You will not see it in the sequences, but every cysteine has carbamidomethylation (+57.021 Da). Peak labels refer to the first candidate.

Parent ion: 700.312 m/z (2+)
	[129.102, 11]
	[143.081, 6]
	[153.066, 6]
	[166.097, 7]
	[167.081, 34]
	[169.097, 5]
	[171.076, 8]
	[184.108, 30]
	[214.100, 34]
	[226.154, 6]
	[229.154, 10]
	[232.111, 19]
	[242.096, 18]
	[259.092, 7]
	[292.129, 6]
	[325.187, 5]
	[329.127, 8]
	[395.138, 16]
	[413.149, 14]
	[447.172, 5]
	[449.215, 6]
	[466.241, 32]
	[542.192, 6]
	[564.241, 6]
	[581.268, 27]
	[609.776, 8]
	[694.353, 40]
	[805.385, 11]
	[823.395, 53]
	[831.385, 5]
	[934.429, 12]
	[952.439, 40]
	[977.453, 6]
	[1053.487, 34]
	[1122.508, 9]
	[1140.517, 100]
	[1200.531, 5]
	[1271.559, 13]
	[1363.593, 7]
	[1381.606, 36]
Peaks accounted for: 232.111 = a2; 242.096 = b2-H2O; 259.092 = int. EE; 292.129 = y2-H2O; 329.127 = b3-H2O; 447.172 = int. STEE; 449.215 = y3-NH3; 466.241 = y3; 564.241 = y4-NH3; 581.268 = y4; 609.776 = b10++; 694.353 = y5; 805.385 = y6-H2O; 823.395 = y6; 934.429 = y7-H2O; 952.439 = y7; 1053.487 = y8; 1122.508 = y9-H2O; 1140.517 = y9; 1200.531 = b10-H2O; 1271.559 = y10
Possible identities:
1. QMSTEEIDRQY (0.99)
Chemical formula: C57H90N16O23S; Explained intensity: 65%; Measured neutral mass: 1398.609 Da; Order taken from the database: R9-Q10

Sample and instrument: Taxon: Caenorhabditis elegans. The proteins were cleaved with chymotrypsin.